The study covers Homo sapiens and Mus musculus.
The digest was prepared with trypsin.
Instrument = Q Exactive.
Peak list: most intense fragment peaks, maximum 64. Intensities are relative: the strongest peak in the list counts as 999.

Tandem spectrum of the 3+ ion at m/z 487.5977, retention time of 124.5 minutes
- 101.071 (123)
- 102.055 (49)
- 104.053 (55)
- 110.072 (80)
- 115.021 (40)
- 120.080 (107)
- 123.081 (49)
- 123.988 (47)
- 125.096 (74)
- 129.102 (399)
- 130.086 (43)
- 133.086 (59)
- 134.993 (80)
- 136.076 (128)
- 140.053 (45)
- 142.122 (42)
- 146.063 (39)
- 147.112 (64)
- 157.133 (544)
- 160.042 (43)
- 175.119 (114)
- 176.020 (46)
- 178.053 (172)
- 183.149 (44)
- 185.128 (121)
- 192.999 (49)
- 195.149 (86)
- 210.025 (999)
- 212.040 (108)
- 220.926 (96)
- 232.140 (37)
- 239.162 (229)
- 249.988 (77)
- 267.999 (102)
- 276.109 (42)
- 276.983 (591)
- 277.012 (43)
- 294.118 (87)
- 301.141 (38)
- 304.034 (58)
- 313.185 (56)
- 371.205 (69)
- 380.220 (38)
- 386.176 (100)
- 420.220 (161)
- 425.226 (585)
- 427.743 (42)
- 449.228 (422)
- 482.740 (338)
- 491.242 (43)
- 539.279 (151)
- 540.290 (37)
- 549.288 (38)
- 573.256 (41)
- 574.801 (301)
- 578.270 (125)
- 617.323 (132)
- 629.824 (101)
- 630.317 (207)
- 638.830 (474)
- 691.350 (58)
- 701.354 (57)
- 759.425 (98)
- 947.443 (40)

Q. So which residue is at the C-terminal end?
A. That is arginine (R).

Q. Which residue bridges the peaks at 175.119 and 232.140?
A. The two peaks differ by 57.021; this matches glycine (G), residue mass 57.021.

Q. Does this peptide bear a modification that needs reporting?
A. Yes. Present: deamidation on N6.

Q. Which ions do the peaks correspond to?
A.
mz,ion
175.119,y1
232.140,y2
425.226,y7^2
482.740,y8^2
539.279,y9^2
574.801,y10^2
638.830,y11^2
185.128,b2
313.185,b3
947.443,y8-NH3
630.317,y11-NH3^2
157.133,a2
101.071,imm(Q)
120.080,imm(F)

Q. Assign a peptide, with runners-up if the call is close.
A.
1. AIQALN(+0.98)GRWFAGR (near certain, 99%)